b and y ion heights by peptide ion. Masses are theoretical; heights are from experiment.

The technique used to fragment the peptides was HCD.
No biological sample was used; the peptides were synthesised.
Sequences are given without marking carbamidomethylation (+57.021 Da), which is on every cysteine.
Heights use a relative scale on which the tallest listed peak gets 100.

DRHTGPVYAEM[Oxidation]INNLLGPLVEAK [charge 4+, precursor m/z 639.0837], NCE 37
(147.113,12) [y1] (218.150,21) [y2] (255.625,2) [b4++] (272.135,10) [b2] (284.135,12) [b5++]
(328.703,16) [y6++] (332.662,20) [b6++] (333.167,6) [b9+++] (347.193,24) [y3] (357.213,2) [y7++]
(376.181,1) [b10+++] (382.196,42) [b7++] (409.194,12) [b3] (413.755,2) [y8++] (425.193,8) [b11+++]
(446.261,28) [y4] (463.728,45) [b8++] (499.246,45) [b9++] (500.902,2) [b13+++] (538.916,5) [b14+++]
(559.345,12) [y5] (563.767,80) [b10++] (567.263,37) [b5] (576.611,2) [b15+++] (637.285,93) [b11++]
(656.398,36) [y6] (664.316,1) [b6] (693.827,13) [b12++] (703.358,1) [b19+++] (713.419,100) [y7]
(736.381,7) [b20+++] (750.849,18) [b13++] (763.385,45) [b7] (807.870,27) [b14++] (826.503,83) [y8]
(864.412,7) [b15++] (926.448,31) [b8] (939.587,6) [y9] (997.485,14) [b9] (1053.630,7) [y10]
(1126.528,16) [b10] (1167.673,2) [y11] (1273.563,7) [b11]

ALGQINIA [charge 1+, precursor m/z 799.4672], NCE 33
(185.128,66) [b2] (203.139,7) [y2] (242.150,15) [b3] (317.182,5) [y3] (370.208,100) [b4]
(430.266,4) [y4] (483.293,31) [b5] (597.336,32) [b6] (710.420,23) [b7]

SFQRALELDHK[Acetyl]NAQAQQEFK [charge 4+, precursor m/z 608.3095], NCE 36
(147.113,27) [y1] (235.108,14) [b2] (294.181,35) [y2] (423.224,7) [y3] (519.267,12) [b4]
(551.282,17) [y4] (590.305,23) [b5] (599.304,6) [b10++] (679.341,14) [y5] (684.357,40) [b11++]
(703.389,18) [b6] (741.378,100) [b12++] (750.378,54) [y6] (776.897,77) [b13++] (832.431,36) [b7]
(840.926,11) [b14++] (876.445,5) [b15++] (878.437,5) [y7] (945.515,6) [b8] (1060.542,37) [b9]
(1063.517,5) [y9] (1197.601,7) [b10]

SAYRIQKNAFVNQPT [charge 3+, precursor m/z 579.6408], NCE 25
(120.066,6) [y1] (159.076,4) [b2] (217.118,100) [y2] (424.243,1) [b7++] (478.241,3) [b4]
(481.264,2) [b8++] (516.783,3) [b9++] (590.317,3) [b10++] (591.325,4) [b5] (639.851,8) [b11++]
(696.873,13) [b12++] (719.383,12) [b6] (760.902,58) [b13++] (809.428,3) [b14++] (847.478,3) [b7]

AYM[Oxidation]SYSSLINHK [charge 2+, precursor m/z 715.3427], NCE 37
(147.113,19) [y1] (235.108,86) [b2] (284.172,85) [y2] (382.143,32) [b3] (398.215,100) [y3]
(399.727,3) [y7++] (469.175,8) [b4] (481.259,3) [y8++] (511.299,40) [y4] (598.292,5) [y10++]
(624.383,22) [y5] (711.415,36) [y6] (719.271,2) [b6] (798.447,80) [y7] (961.510,36) [y8]
(1048.542,61) [y9] (1195.578,6) [y10]

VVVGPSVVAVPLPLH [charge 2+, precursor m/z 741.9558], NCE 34
(156.077,37) [y1] (199.144,58) [b2] (269.161,4) [y2] (298.213,5) [b3] (355.234,9) [b4]
(366.214,100) [y3] (479.298,4) [y4] (539.319,5) [b6] (564.842,3) [y11++] (576.350,69) [y5]
(593.353,2) [y12++] (638.387,2) [b7] (675.419,11) [y6] (746.456,12) [y7] (808.493,2) [b9]
(845.524,15) [y8] (944.593,3) [y9] (1031.625,3) [y10] (1128.678,6) [y11] (1185.699,7) [y12]
(1284.767,3) [y13]

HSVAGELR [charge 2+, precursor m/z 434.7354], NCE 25
(175.119,11) [y1] (225.098,57) [b2] (288.203,12) [y2] (324.167,9) [b3] (395.204,5) [b4]
(474.267,12) [y4] (545.304,36) [y5] (581.268,7) [b6] (644.373,72) [y6] (694.352,3) [b7]
(731.405,100) [y7]

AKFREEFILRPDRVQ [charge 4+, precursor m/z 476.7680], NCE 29
(147.076,2) [y1] (200.139,2) [b2] (402.246,2) [y3] (442.259,3) [y7++] (498.801,4) [y8++]
(519.955,4) [y12+++] (568.978,100) [y13+++] (572.335,5) [y9++] (611.676,19) [y14+++] (614.326,2) [y5]

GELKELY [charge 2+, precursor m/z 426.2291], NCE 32
(182.081,100) [y1] (187.071,46) [b2] (295.165,8) [y2] (300.155,12) [b3] (333.197,1) [y5++]
(424.208,2) [y3] (428.250,7) [b4] (552.303,27) [y4] (557.293,36) [b5] (665.387,22) [y5]
(670.377,16) [b6]

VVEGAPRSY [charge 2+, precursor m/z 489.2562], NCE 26
(182.081,5) [y1] (199.144,48) [b2] (261.637,5) [y4++] (269.113,1) [y2] (328.187,8) [b3]
(385.208,5) [b4] (390.188,9) [y7++] (425.214,2) [y3] (439.722,9) [y8++] (456.245,6) [b5]
(522.267,25) [y4] (593.304,5) [y5] (650.326,35) [y6] (779.368,100) [y7] (878.437,5) [y8]

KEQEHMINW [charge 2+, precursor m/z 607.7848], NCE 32
(205.097,83) [y1] (319.140,71) [y2] (326.656,44) [b5++] (392.176,42) [b6++] (448.718,21) [b7++]
(505.740,42) [b8++] (515.246,12) [b4] (652.305,100) [b5] (700.324,10) [y5] (783.345,96) [b6]
(896.429,67) [b7] (1010.472,25) [b8] (1086.467,21) [y8]

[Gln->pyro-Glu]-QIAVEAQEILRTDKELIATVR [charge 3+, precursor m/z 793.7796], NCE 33
(175.119,6) [y1] (225.123,2) [b2] (296.160,22) [b3] (375.235,2) [y3] (395.229,22) [b4]
(446.272,7) [y4] (465.293,3) [y8++] (524.271,9) [b5] (559.356,8) [y5] (595.309,3) [b6]
(651.380,9) [y11++] (672.440,9) [y6] (707.922,9) [y12++] (764.464,14) [y13++] (801.483,7) [y7]
(828.986,23) [y14++] (852.410,2) [b8] (854.449,2) [b15++] (893.015,31) [y15++] (928.534,71) [y16++]
(993.055,100) [y17++] (1042.589,13) [y18++] (1078.108,6) [y19++] (1145.652,2) [y10] (1450.754,1) [b13]

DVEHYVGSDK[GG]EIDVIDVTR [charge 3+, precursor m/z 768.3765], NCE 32
(175.119,6) [y1] (215.103,6) [b2] (276.167,5) [y2] (344.145,2) [b3] (375.235,20) [y3]
(481.204,23) [b4] (490.262,23) [y4] (603.346,44) [y5] (622.781,5) [b10++] (644.267,30) [b5]
(651.357,6) [y10++] (687.302,8) [b11++] (702.414,40) [y6] (743.336,33) [b6] (743.844,3) [b12++]
(780.897,2) [y13++] (800.357,9) [b7] (801.358,6) [b13++] (817.441,100) [y7] (830.431,2) [y14++]
(850.892,1) [b14++] (887.389,7) [b8] (911.963,2) [y15++] (930.525,56) [y8] (980.492,3) [y16++]
(1002.416,20) [b9] (1059.568,28) [y9] (1244.554,3) [b10] (1373.597,5) [b11]

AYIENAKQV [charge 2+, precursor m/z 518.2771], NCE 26
(118.086,11) [y1] (235.108,100) [b2] (246.145,11) [y2] (348.192,21) [b3] (374.240,16) [y3]
(401.227,28) [y7++] (445.277,11) [y4] (459.738,4) [b8++] (477.234,7) [b4] (482.759,8) [y8++]
(559.320,41) [y5] (591.277,4) [b5] (662.314,11) [b6] (688.362,82) [y6] (790.409,9) [b7]
(801.446,99) [y7] (918.468,19) [b8] (964.510,4) [y8]